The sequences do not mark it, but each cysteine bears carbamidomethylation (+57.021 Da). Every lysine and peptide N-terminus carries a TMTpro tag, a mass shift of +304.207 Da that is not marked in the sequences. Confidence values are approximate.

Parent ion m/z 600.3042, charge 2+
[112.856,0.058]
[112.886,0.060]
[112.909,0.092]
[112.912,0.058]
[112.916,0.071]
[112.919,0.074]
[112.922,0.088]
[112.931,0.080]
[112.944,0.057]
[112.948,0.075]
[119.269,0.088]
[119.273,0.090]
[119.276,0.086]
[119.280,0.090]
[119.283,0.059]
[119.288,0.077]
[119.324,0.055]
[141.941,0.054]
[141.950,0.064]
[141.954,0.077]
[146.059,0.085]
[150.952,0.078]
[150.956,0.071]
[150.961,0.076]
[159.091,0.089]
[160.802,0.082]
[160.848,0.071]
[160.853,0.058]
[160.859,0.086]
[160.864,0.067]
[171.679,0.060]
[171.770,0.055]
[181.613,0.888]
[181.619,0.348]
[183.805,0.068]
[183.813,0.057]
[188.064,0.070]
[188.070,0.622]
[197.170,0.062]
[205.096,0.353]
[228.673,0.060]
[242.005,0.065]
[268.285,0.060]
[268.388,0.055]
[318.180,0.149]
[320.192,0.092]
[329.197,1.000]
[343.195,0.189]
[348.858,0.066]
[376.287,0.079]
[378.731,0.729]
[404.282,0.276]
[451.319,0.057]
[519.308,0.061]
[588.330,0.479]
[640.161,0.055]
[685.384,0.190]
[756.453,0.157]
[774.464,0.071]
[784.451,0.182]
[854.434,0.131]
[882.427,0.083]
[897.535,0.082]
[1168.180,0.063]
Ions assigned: 205.096 -> y1 | 318.180 -> y2 | 404.282 -> b1 | 519.308 -> b2 | 882.427 -> b5 | 588.330 -> b3-H3PO4 | 685.384 -> b4-H3PO4 | 784.451 -> b5-H3PO4 | 897.535 -> b6-H3PO4 | 376.287 -> a1 | 854.434 -> a5 | 159.091 -> immonium W
Call: VDS(ph)PVLW
P(correct): 99%
Mods: phosphorylation on S3
Calculated monoisotopic mass: 1198.5960 Da
Precursor error: -1.8 ppm
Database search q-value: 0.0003
From protein: Oxysterol-binding protein-related protein 6 (OSBPL6, Q9BZF3)
Organism: Homo sapiens
Precursor neutral mass: 1198.594 Da
Order not shown by the fragments: S3-V5

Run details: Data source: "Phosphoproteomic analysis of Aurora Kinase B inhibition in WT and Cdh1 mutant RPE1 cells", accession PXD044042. The sample analysed here came from Homo sapiens. The study asks how inhibition of Aurora kinase B with barasertib changes protein phosphorylation in wild-type and Cdh1 mutant RPE1 cells. Conditions were multiplexed with TMT16 labelling, and phosphopeptides were enriched and analysed; both runs hold the pooled labelled mix. Proteins were digested with trypsin. Precursors were fragmented using HCD; instrument: Orbitrap Eclipse.